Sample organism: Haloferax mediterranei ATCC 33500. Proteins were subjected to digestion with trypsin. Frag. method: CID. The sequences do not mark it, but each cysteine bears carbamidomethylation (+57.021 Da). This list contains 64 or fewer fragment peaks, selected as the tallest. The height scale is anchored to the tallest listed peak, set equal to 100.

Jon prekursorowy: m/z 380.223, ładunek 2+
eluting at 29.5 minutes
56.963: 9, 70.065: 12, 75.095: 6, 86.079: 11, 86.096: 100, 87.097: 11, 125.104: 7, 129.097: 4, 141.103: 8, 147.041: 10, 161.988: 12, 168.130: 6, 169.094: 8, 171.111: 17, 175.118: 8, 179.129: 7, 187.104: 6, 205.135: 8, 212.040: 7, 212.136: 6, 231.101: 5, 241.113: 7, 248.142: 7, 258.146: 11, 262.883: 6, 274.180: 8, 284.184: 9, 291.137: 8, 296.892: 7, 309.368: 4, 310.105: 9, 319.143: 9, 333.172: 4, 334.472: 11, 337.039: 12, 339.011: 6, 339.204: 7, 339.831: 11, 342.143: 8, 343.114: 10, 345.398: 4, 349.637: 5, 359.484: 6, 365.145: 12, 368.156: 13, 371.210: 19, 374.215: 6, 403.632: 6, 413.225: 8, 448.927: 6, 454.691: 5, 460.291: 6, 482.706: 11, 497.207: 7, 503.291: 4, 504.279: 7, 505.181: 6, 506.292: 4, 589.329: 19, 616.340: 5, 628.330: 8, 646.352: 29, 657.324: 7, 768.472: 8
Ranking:
* IGSVLDR, probability 0.75
Observed mass: 758.431 Da
Fragment matches: 175.12 (y1 +R) | 589.33 (y5) | 646.35 (y6 +G) | 171.11 (b2 +IG) | 258.15 (b3 +S) | 628.33 (y6-H2O) | 339.20 (b4-H2O) | 371.21 (parent-H2O 2+) | 86.10 (immonium L/I)